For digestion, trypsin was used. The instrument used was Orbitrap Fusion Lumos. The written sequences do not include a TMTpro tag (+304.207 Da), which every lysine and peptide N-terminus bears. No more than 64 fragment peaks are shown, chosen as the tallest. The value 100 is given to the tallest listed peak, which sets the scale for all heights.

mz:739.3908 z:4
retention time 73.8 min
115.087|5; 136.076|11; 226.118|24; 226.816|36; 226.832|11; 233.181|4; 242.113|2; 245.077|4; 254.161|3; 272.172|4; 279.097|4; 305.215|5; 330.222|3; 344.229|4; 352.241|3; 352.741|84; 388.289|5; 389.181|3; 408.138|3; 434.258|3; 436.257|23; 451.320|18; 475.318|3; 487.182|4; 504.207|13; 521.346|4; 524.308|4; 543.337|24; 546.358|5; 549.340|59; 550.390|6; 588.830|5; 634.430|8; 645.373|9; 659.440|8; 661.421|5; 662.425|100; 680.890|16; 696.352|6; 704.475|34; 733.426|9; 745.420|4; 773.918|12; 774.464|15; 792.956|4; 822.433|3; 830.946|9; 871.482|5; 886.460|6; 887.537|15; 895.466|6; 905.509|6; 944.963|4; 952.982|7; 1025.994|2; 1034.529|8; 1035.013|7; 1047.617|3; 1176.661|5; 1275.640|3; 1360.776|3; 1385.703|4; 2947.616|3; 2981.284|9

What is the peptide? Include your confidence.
{"MLLPQYDENGEAIEVEDPRK": "99%"}

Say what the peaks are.
imm(Y)	136.08
int(PQ)	226.12
int(DE)	245.08
int(PR)	254.16
int(YD)	279.10
cleaved tag	305.22
y3-NH3²⁺	344.23
y3²⁺	352.74
int(PQY)	389.18
int(YDE)	408.14
b1	436.26
y1	451.32
int(PQYD)	504.21
a2	521.35
y6²⁺	524.31
b2	549.34
y7²⁺	588.83
a3	634.43
y8²⁺	645.37
b3	662.43
y9²⁺	680.89
y3	704.48
y10²⁺	745.42
y11²⁺	773.92
y12-NH3²⁺	822.43
y12²⁺	830.95
y13-H2O²⁺	886.46
b5	887.54
y13²⁺	895.47
y14²⁺	952.98
y15-NH3²⁺	1025.99
y6	1047.62
y7	1176.66
y9	1360.78